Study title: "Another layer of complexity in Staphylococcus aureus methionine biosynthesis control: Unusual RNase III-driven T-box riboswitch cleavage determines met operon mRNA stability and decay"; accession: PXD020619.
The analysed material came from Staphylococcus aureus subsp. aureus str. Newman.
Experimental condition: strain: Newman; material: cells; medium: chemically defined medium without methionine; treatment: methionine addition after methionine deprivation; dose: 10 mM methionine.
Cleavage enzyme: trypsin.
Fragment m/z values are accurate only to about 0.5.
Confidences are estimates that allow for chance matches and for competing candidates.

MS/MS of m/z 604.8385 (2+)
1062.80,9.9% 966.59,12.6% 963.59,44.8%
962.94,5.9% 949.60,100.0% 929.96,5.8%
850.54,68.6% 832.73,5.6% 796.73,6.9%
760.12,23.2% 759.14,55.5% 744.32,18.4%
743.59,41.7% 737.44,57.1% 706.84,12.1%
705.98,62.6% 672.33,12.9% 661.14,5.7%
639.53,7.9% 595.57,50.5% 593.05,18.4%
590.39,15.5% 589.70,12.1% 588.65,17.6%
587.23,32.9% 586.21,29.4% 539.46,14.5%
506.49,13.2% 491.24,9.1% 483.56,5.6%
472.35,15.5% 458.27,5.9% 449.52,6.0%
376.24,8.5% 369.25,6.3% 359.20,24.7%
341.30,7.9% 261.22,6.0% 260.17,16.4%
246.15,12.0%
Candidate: MKVIFTQDVK
Match confidence: 0.99
Chemical formula: C55H93N13O15S | Calculated mass: 1207.6635 Da | Error: -0.9 ppm | Matched intensity: 49% | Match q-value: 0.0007 | Protein match: Large ribosomal subunit protein bL9 (rplI, A6QD54) | Position in protein: 1-10 | Protein's organism: Staphylococcus aureus | Stretches of unproven order: T6-D8, V9-K10
Fragment annotation:
  246.15 y2
  260.17 b2
  341.30 b3-H2O
  359.20 b3
  369.25 y6++
  472.35 b4
  539.46 y9++
  590.39 y5
  595.57 prec-H2O++
  737.44 y6
  850.54 y7
  949.60 y8
  963.59 b8